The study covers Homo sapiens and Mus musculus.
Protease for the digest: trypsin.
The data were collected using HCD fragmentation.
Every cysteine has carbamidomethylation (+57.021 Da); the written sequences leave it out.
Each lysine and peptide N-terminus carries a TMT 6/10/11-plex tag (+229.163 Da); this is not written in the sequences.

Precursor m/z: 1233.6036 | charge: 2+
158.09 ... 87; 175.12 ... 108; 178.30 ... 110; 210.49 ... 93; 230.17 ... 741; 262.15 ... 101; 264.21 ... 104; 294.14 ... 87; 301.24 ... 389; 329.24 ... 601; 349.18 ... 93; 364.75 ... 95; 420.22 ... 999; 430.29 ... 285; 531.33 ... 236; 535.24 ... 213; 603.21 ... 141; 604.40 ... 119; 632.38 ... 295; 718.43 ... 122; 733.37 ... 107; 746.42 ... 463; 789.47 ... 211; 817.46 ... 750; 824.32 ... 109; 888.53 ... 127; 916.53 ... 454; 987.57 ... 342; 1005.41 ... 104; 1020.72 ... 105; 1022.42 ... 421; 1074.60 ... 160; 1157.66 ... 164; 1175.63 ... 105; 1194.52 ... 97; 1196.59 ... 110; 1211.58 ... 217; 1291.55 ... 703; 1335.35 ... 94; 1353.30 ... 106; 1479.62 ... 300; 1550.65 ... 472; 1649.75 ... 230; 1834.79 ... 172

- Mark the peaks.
  y1 +R 175.12, y2 +S 262.15, y3 +S 349.18, y4 +A 420.22, y5 +D 535.24, y7 +CE 824.32, y9 +PT 1022.42, y11 +AT 1194.52, y12 +P 1291.55, y14 +ST 1479.62, y16 +VA 1649.75, b1 +V 329.24, b2 +T 430.29, b3 +T 531.33, b4 +T 632.38, b5 +N 746.42, b6 +A 817.46, b7 +V 916.53, b8 +A 987.57, b9 +S 1074.60, y1-17 158.09, a1 301.24, a5 718.43, a6 789.47, a7 888.53, int PTCED 603.21, tag ion 230.17

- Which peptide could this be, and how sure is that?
  VTTTNAVASTPATPTCEDASSR (confidence 0.99)

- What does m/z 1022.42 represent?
  What appears at m/z 1022.42 is y9, namely the last 9 residues (PTCEDASSR), charge 1+.

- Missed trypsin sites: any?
  None.

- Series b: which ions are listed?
  b1, b2, b3, b4, b5, b6, b7, b8 and b9.